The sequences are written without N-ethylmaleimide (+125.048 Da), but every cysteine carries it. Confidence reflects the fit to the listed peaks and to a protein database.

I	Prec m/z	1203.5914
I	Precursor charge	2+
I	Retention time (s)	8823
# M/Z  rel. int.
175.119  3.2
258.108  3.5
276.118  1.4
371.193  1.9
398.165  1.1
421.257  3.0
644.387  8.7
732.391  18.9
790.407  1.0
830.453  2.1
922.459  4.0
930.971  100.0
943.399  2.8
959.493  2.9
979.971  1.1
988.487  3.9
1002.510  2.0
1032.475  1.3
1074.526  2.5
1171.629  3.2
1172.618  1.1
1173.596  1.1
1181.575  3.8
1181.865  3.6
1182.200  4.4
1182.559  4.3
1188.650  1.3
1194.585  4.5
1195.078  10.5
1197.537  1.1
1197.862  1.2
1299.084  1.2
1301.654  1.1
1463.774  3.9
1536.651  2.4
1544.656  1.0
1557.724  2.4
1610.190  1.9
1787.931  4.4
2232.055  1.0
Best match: VTTEDPANDFQPNTGRLEVFR [probable, 90%]
Mass error: +2.9 ppm
Share of listed intensity explained: 72%
Backbone bonds with an ion: 6 of 20
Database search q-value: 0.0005
Organism: Drosophila melanogaster
Measured neutral mass: 2405.168 Da
Order taken from the database: V1-E4, P6-D9, F10-Q11, P12-E18, V19-F20
Ions assigned:
175.119  y1
398.165  internal-DPAN
421.257  y3
732.391  y12++
922.459  y16-NH3++
930.971  y16++
943.399  b9
979.971  y17-NH3++
988.487  y17++
1171.629  y10-NH3
1188.650  y10
1194.585  p-H2O++
1195.078  p-NH3++
1463.774  y12
2232.055  b20

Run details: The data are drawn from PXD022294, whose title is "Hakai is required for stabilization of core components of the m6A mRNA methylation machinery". This sample is of Drosophila melanogaster origin. Experimental condition: strain: S2R+; material: cells; genotype: control knockdown (lacZ dsRNA). enzyme=trypsin. Instrument: Q Exactive Plus (fragmentation by HCD).